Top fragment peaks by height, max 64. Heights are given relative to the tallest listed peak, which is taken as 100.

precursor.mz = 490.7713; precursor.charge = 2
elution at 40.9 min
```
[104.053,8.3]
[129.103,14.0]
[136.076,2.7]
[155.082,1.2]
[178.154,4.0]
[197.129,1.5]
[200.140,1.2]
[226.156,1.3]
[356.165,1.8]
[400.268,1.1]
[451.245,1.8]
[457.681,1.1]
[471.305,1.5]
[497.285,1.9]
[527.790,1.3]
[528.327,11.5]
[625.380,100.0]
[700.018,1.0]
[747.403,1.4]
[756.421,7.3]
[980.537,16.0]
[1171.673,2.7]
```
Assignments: imm(M) = 104.05, y1-H2O = 129.10, internal PG = 155.08, a2 = 197.13, y2-H2O = 226.16, b3 = 356.17, y3 = 400.27, y4 = 471.31, y5 = 528.33, y6 = 625.38, y7 = 756.42, prec = 980.54
Candidate peptides:
  [Gln->pyro-Glu]-QIMPGARPK, near certain, 99%
Precursor error: +0.7 ppm; Cleavages seen: 5 of 8; From protein: G-protein coupled receptor-associated sorting protein 1 (GPRASP1, Q5JY77); Location: 45-53; Organism: Homo sapiens; Precursor neutral mass: 979.528 Da

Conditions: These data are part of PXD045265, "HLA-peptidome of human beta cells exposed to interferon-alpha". Sample species: Homo sapiens. Immunopeptidomics of the human ECN90 beta-cell line, resting or exposed to interferon-alpha, to see how the cytokine changes the HLA class I peptide repertoire. Only interferon-alpha-treated runs are present in this subset, with biological replicates split into odd and even HPLC fractions. Conditions of this sample: strain: ECN90 beta-cell line; material: pancreatic beta cells; treatment: interferon-alpha; fraction: even HPLC fractions pool. Digestion enzyme: none used. Instrument | Q Exactive HF.